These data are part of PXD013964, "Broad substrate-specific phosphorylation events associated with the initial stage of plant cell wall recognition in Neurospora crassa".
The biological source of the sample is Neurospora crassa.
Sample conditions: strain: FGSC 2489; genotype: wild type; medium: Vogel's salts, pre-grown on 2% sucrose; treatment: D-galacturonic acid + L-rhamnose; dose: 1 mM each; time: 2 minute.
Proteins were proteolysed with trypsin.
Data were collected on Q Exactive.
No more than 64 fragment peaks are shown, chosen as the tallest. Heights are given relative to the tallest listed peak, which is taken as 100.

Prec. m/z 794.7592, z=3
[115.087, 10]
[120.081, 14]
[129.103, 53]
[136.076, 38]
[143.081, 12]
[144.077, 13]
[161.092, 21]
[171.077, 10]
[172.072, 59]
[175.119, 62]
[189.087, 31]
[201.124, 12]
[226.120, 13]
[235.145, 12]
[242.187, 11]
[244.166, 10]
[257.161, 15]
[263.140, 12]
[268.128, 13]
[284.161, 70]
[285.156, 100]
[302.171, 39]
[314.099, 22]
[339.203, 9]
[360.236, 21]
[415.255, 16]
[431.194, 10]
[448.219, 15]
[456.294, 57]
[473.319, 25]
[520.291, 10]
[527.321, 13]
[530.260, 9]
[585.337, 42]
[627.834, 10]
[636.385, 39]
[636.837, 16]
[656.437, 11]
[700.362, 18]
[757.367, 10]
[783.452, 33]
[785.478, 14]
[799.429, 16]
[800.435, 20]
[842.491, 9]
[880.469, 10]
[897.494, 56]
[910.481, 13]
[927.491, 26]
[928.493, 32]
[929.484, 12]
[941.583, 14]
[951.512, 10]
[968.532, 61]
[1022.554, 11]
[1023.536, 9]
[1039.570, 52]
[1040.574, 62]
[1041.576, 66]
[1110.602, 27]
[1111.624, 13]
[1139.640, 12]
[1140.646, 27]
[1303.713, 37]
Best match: TSLIKIEGVDDTAAANFYLGKR (99%)
Molecular formula: C106H172N28O34
Calculated monoisotopic mass: 2381.2591 Da
Precursor mass error: -1.4 ppm
Explained intensity: 58%
Backbone bonds with an ion: 15 of 21
From protein: 60S ribosomal protein L33 (NCU09109, Q7S156)
Residues the ladder does not order: T1-S2, K5-I6, V9-T12, G20-K21
Matched peaks:
[115.087, 10] "int(AA-28)"
[120.081, 14] "imm. F"
[129.103, 53] "?"
[136.076, 38] "imm. Y"
[143.081, 12] "int(AA)"
[144.077, 13] "?"
[161.092, 21] "a2"
[171.077, 10] "b2-18"
[172.072, 59] "?"
[175.119, 62] "y1"
[189.087, 31] "b2"
[201.124, 12] "int(SL)"
[226.120, 13] "?"
[235.145, 12] "?"
[242.187, 11] "int(IK)"
[244.166, 10] "?"
[257.161, 15] "?"
[263.140, 12] "?"
[268.128, 13] "?"
[284.161, 70] "b3-18"
[285.156, 100] "?"
[302.171, 39] "b3"
[314.099, 22] "?"
[339.203, 9] "?"
[360.236, 21] "y3"
[415.255, 16] "b4"
[431.194, 10] "?"
[448.219, 15] "?"
[456.294, 57] "y4-17"
[473.319, 25] "y4"
[520.291, 10] "y9(2+)"
[527.321, 13] "?"
[530.260, 9] "?"
[585.337, 42] "?"
[627.834, 10] "b12-18(2+)"
[636.385, 39] "y5"
[636.837, 16] "b12(2+)"
[656.437, 11] "b6"
[700.362, 18] "?"
[757.367, 10] "?"
[783.452, 33] "y6"
[785.478, 14] "b7"
[799.429, 16] "?"
[800.435, 20] "?"
[842.491, 9] "b8"
[880.469, 10] "y7-17"
[897.494, 56] "y7"
[910.481, 13] "?"
[927.491, 26] "?"
[928.493, 32] "?"
[929.484, 12] "?"
[941.583, 14] "?"
[951.512, 10] "y8-17"
[968.532, 61] "y8"
[1022.554, 11] "?"
[1023.536, 9] "?"
[1039.570, 52] "y9"
[1040.574, 62] "y9 13C"
[1041.576, 66] "y9 13C2"
[1110.602, 27] "y10"
[1111.624, 13] "?"
[1139.640, 12] "?"
[1140.646, 27] "?"
[1303.713, 37] "?"